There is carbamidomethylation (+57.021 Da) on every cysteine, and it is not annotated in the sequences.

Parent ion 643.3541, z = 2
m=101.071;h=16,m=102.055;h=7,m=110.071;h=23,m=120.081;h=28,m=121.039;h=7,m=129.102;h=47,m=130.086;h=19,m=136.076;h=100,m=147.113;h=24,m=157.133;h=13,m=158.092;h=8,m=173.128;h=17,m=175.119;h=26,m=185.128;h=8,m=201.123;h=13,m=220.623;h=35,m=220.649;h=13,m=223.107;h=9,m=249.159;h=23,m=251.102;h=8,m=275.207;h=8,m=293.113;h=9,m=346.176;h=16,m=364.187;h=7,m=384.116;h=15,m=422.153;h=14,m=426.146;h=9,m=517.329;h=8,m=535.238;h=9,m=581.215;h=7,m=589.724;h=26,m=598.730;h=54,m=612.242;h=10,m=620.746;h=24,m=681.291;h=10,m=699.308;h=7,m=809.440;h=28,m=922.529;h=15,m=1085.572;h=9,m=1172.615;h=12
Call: ISYIYEELKK [99%]
Mods: none
Theoretical neutral mass: 1284.6966 Da
Intensity explained: 48%
Bond coverage: 7 of 9
Order taken from the database: Y5-E6, E7-L8
Explained peaks:
102.055 E immonium
129.102 y1-H2O
130.086 y1-NH3
136.076 Y immonium
147.113 y1
173.128 a2
201.123 b2
275.207 y2
346.176 b3-H2O
364.187 b3
422.153 int YEE
517.329 y4
535.238 int IYEE
809.440 y6
922.529 y7
1085.572 y8
1172.615 y9

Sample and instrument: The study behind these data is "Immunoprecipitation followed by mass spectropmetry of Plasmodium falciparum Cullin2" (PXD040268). The sample was obtained from Plasmodium falciparum 3D7. Recorded for this sample: material: asexual blood-stage parasites (saponin-isolated); genotype: PfCullin-2-cDDHA knock-in (HA-tagged); treatment: bait PfCullin-2-HA; extract: anti-HA immunoprecipitate. Peptides were generated by digestion with trypsin. Instrument: Q Exactive HF; fragmentation: HCD.